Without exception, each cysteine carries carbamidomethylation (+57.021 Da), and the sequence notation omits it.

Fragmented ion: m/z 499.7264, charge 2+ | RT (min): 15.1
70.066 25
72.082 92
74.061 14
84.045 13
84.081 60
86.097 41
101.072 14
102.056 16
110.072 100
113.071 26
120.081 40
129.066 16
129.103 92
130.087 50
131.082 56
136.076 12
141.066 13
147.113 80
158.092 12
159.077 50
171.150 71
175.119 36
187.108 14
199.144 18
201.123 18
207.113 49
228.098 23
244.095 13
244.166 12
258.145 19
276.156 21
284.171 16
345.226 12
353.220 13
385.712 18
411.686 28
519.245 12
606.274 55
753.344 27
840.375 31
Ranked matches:
- ASSFSNEEK, 99%
Mods: none
Precursor mass error: +3.0 ppm
Source protein: Non-muscle myosin heavy chain II (nmy-2, Q22869)
Residues the ladder does not order: A1-S2, N6-E7
Peak assignments: y1 = 147.11 | y2 = 276.16 | y4 = 519.25 | y5 = 606.27 | y6 = 753.34 | y7 = 840.38 | b2 = 159.08 | y1-H2O = 129.10 | y1-NH3 = 130.09 | y2-H2O = 258.15 | y7-H2O^2 = 411.69 | b2-H2O = 141.07 | b3-H2O = 228.10 | a2 = 131.08 | imm. E-H2O = 84.05 | imm. K-NH3 = 84.08 | imm. E = 102.06 | imm. F = 120.08

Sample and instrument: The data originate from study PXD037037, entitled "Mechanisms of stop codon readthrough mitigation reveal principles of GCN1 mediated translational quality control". Organisms in this study: Caenorhabditis elegans and Homo sapiens. Worm lysates were used for GFP-Trap or UV-crosslinked biotinylated-probe mRNA pull-down. Bound proteins were digested on-bead with the iST kit (trypsin) and measured label-free on a Q Exactive HF. The enzyme used for digestion was trypsin. MS/MS on Q Exactive HF, fragmentation by HCD.